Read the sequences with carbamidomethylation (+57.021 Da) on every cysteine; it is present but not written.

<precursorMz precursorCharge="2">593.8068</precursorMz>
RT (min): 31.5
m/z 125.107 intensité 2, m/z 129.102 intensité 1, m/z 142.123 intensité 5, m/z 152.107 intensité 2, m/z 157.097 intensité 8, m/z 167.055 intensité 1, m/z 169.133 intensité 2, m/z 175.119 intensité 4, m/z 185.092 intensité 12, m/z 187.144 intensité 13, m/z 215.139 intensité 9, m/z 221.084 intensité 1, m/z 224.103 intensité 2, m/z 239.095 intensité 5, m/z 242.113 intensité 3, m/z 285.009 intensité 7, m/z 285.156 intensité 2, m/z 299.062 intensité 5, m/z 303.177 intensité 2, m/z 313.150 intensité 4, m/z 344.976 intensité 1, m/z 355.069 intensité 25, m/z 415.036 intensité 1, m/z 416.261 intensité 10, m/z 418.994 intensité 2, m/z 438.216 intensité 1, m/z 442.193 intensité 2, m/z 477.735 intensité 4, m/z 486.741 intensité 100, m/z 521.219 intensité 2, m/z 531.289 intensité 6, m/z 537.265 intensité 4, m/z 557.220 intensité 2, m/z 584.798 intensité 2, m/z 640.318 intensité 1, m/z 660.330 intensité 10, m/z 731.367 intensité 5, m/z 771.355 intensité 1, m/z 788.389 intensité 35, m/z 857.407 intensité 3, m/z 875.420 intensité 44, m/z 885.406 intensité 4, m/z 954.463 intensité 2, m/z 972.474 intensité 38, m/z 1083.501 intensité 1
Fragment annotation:
175.119 → y1 +R
303.177 → y2 +Q
416.261 → y3 +L
531.289 → y4 +D
660.330 → y5 +E
731.367 → y6 +A
788.389 → y7 +G
875.420 → y8 +S
438.216 → y8(2+)
972.474 → y9 +P
486.741 → y9(2+)
537.265 → y10(2+) +T
215.139 → b2 +LT
771.355 → b8
857.407 → y8-H2O
954.463 → y9-H2O
477.735 → y9-H2O(2+)
187.144 → a2
584.798 → precursor-H2O(2+)
157.097 → int PS-CO
185.092 → int PS
224.103 → int PSG-H2O
242.113 → int PSG
313.150 → int PSGA
442.193 → int PSGAE
557.220 → int PSGAED
Top candidate: LTPSGAEDLQR
Match confidence: 0.99
Chemical formula: C49H83N15O19
Calculated monoisotopic mass: 1185.5990 Da
Precursor mass error: +0.1 ppm
Intensity explained: 82%
Organism: Homo sapiens

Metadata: Species sampled: Homo sapiens. Fragmentation mode: HCD.